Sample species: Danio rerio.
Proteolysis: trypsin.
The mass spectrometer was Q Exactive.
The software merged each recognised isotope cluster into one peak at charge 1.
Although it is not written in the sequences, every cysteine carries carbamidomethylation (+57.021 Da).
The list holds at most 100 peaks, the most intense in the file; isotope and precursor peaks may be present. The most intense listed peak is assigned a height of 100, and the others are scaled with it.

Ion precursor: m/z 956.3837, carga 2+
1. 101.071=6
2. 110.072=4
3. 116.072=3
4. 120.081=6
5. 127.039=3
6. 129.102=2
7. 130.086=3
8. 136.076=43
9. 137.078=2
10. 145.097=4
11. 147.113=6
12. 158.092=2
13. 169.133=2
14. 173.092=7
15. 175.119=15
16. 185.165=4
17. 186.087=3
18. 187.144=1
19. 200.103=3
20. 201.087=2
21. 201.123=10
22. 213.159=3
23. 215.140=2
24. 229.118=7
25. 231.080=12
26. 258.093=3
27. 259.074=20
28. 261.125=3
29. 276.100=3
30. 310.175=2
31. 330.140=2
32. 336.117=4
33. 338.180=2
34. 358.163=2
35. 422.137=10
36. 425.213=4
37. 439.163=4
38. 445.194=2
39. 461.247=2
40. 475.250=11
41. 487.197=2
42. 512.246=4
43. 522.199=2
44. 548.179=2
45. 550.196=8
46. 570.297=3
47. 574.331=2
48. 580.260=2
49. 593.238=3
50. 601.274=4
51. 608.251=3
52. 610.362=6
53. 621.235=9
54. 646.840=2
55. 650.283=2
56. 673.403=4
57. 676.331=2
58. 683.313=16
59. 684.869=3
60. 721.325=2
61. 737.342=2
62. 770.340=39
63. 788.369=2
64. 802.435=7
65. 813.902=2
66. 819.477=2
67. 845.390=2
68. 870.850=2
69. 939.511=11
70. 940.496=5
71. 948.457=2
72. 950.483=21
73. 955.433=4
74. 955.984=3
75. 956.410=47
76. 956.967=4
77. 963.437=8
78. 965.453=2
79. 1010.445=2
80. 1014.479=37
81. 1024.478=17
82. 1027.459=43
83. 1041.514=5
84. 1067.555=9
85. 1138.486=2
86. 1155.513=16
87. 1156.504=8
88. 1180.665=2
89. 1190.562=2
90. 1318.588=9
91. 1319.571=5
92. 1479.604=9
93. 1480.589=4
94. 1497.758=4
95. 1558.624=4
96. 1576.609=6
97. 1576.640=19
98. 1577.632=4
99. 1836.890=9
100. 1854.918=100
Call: GDYPCYQ[Deamidated]AWSGNSSYR (0.35)
Observed mass: 1910.753 Da
Identified fragments: [(175.119, "y1"), (338.180, "y2"), (425.213, "y3"), (512.246, "y4"), (683.313, "y6"), (770.340, "y7"), (1027.459, "y9"), (1319.571, "y11"), (1479.604, "y12"), (1576.640, "y13"), (336.117, "b3"), (158.092, "y1-NH3"), (1010.445, "y9-NH3"), (1138.486, "y10-H2O"), (1558.624, "y13-H2O"), (550.196, "int(PCYQ[Deamidated])"), (621.235, "int(PCYQ[Deamidated]A)"), (136.076, "immonium Y"), (137.078, "immonium Y isotope"), (1577.632, "y13 isotope")]